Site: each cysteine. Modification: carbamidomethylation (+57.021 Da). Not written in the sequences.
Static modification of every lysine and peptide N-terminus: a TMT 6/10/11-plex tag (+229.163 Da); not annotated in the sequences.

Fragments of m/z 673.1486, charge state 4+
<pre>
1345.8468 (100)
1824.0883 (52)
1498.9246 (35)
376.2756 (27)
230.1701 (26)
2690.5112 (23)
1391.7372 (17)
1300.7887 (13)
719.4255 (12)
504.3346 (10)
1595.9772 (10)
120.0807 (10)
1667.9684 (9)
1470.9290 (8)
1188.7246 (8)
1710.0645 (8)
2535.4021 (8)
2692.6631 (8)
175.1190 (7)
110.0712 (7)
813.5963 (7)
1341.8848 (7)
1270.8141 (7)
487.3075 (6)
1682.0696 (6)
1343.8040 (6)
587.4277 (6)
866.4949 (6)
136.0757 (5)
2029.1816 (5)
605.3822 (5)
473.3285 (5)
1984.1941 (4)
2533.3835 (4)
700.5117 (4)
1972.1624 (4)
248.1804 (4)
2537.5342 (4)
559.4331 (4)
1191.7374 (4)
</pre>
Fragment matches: y1 +K at 376.2756, y2 +Q at 504.3346, y3 +T at 605.3822, y5 +GG at 719.4255, y6 +F at 866.4949, b1 +K at 587.4277, b4 +YYK at 1270.8141, b6 +VE at 1498.9246, b7 +P at 1595.9772, b9 +LD at 1824.0883, y2-17 at 487.3075, a1 at 559.4331, a6 at 1470.9290, imm. F at 120.0807, imm. Y at 136.0757, tag ion at 230.1701
Match: KYYKVEPLDFGGTQK (secure, 99%)
Modified residues: only the fixed ones | Elemental formula: C115[13C]16H205N23[15N]4O32 | Calculated mass: 2688.5662 Da | Cleavages seen: 9 of 14 | Organism: Homo sapiens | Observed mass: 2688.565 Da

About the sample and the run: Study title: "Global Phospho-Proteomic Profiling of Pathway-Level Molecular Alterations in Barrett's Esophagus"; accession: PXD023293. Sample origin: Homo sapiens. Conditions of this sample: material: esophageal biopsy; multiplexed: Barrett's esophagus, paired adjacent normal and non-Barrett's control biopsies. Protein cleavage by trypsin. Analysis was carried out on Q Exactive HF-X. Peaks come from MaxQuant's processed lists, in which most multiply charged fragments are given as 1+.